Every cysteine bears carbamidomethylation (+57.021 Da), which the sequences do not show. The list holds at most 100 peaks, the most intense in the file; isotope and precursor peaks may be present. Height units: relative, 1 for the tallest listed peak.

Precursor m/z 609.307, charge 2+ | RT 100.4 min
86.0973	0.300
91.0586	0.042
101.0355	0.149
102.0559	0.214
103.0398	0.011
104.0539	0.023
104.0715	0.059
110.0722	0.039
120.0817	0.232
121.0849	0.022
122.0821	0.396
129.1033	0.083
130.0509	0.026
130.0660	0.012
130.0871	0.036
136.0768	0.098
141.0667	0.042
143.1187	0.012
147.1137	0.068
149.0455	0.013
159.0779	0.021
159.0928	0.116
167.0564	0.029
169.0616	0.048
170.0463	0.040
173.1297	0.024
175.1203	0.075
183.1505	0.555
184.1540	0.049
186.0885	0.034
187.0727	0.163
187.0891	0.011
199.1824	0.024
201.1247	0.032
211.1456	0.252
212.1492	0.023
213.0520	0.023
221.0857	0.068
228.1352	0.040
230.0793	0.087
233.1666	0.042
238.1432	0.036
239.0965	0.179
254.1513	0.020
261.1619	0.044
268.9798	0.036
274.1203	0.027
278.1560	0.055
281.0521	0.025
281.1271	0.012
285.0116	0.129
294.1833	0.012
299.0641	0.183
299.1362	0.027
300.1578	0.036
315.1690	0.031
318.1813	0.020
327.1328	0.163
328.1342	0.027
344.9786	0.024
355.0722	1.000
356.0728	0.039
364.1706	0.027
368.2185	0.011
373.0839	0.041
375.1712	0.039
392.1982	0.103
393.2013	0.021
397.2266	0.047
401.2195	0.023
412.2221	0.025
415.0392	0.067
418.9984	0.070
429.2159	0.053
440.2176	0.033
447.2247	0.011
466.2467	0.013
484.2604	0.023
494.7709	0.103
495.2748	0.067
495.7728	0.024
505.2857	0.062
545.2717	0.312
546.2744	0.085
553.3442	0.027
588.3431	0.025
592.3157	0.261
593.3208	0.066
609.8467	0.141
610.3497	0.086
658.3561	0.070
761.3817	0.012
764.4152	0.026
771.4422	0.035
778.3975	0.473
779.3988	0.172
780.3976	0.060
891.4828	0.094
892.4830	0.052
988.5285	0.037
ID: (carb)-GEPLWSINMK 85%
Modified residues: carbamylation on the N-terminus | Theoretical neutral mass: 1216.5910 Da | Intensity explained: 36% | Observed mass: 1216.599 Da | Order not shown by the fragments: none
Peaks accounted for: 778.3975 = y6, 86.0973 = imm L/I, 592.3157 = y5, 102.0559 = imm E, 779.3988 = y6+i, 327.1328 = b3, 101.0355 = b1, 159.0928 = imm W, 494.7709 = y8(2+), 392.1982 = y3, 891.4828 = y7, 230.0793 = b2, 129.1033 = y1-18, 147.1137 = y1, 495.2748 = y8(2+)+i, 593.3208 = y5+i, 505.2857 = y4, 780.3976 = y6+2i, 278.1560 = y2, 892.4830 = y7+i, 397.2266 = PLW internal, 375.1712 = y3-17, 988.5285 = y8, 130.0871 = y1-17, 440.2176 = b4, 315.1690 = SIN internal, 299.1362 = a3, 328.1342 = b3+i, 412.2221 = a4, 495.7728 = y8(2+)+2i, 484.2604 = PLWS internal, 104.0539 = imm M, 393.2013 = y3+i

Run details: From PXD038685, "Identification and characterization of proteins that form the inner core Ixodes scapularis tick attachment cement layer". Species in the dataset: Ixodes scapularis and Oryctolagus cuniculus. The protease here was trypsin. Measured on Q Exactive HF.